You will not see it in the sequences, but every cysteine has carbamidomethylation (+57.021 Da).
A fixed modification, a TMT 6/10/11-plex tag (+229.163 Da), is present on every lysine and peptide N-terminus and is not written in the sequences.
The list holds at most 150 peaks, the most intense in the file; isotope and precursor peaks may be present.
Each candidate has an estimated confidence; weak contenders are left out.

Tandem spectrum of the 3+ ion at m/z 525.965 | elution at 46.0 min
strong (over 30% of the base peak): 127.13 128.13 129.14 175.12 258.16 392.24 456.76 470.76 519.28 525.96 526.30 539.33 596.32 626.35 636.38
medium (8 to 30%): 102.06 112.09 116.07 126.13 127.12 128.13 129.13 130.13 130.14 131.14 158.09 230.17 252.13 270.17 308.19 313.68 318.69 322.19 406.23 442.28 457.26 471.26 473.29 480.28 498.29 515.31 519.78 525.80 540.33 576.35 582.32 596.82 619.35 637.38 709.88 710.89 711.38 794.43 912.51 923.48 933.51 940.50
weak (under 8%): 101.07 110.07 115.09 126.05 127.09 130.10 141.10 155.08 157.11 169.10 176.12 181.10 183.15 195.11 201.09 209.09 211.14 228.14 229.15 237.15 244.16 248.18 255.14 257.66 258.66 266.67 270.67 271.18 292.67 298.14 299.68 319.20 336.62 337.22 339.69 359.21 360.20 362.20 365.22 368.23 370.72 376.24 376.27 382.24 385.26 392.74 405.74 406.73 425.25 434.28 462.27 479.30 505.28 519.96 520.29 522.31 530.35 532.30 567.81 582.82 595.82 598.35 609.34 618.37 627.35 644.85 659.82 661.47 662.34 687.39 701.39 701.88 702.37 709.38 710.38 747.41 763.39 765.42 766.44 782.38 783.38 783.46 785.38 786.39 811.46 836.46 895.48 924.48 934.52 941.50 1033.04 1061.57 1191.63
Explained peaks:
y1 +R 175.12
y3 +PL 385.26
y4 +G 442.28
y5 +P 539.33
y5++ 270.17
y6 +P 636.38
y6++ 318.69
y7 +E 765.42
y8 +A 836.46
y9 +P 933.51
y10 +Q 1061.57
y11++ +R 609.34
b1 +E 359.21
b2 +R 515.31
b2++ 258.16
b3++ +Q 322.19
b4++ +P 370.72
b5 +A 811.46
b5++ 406.23
b6 +E 940.50
b6++ 470.76
b7++ +P 519.28
b8++ +P 567.81
b9 +G 1191.63
b9++ 596.32
b10++ +P 644.85
b11++ +L 701.39
y1-H2O 157.11
y1-NH3 158.09
y2-NH3 271.18
y3-NH3 368.23
y4-NH3 425.25
y5-NH3 522.31
y6-NH3 619.35
y7-H2O 747.41
b2-NH3 498.29
b3-NH3 626.35
b3-NH3++ 313.68
b4-NH3++ 362.20
b5-NH3 794.43
b6-NH3 923.48
a6 912.51
precursor-H2O+++ 519.96
precursor-NH3+++ 520.29
precursor+++ 525.96
int(PG-CO) 127.09
int(PA-CO) 141.10
int(PG) 155.08
int(PA) 169.10
int(PL-CO) 183.15
int(PP) 195.11
int(AE) 201.09
int(PL) 211.14
int(PPG) 252.13
int(PAE) 298.14
int(PGPL) 365.22
int(PPGPL) 462.27
Q immonium 101.07
E immonium 102.06
R-NH3 immonium 112.09
tag ion 230.17
tag reporter 126.13
tag reporter 127.12
tag reporter 127.13
tag reporter 128.13
tag reporter 128.13
tag reporter 129.13
tag reporter 129.14
tag reporter 130.13
tag reporter 130.14
tag reporter 131.14
y1 isotope 176.12
b2++ isotope 258.66
y5++ isotope 270.67
y6++ isotope 319.20
b5++ isotope 406.73
b6++ isotope 471.26
b7++ isotope 519.78
precursor+++ isotope 526.30
y5 isotope 540.33
b9++ isotope 596.82
b3-NH3 isotope 627.35
y6 isotope 637.38
b6-NH3 isotope 924.48
y9 isotope 934.52
b6 isotope 941.50
ID: ERQPAEPPGPLR
Match confidence: 0.99
Modifications: only the fixed ones | Chemical formula: C66[13C]4H115N20[15N]O20 | Calculated mass: 1574.8732 Da | Explained intensity: 77% | Cleavages seen: 11 of 11 | Species: Mus musculus | Residues the ladder does not order: none

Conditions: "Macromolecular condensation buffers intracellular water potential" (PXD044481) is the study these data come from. The sample was obtained from Mus musculus. Conditions of this sample: material: primary lung fibroblasts; tmt channels: control, hypoosmotic, hyperosmotic, low temperature, high temperature (duplicates) mixed in one run. Cleaved with trypsin. Acquired on Q Exactive with HCD.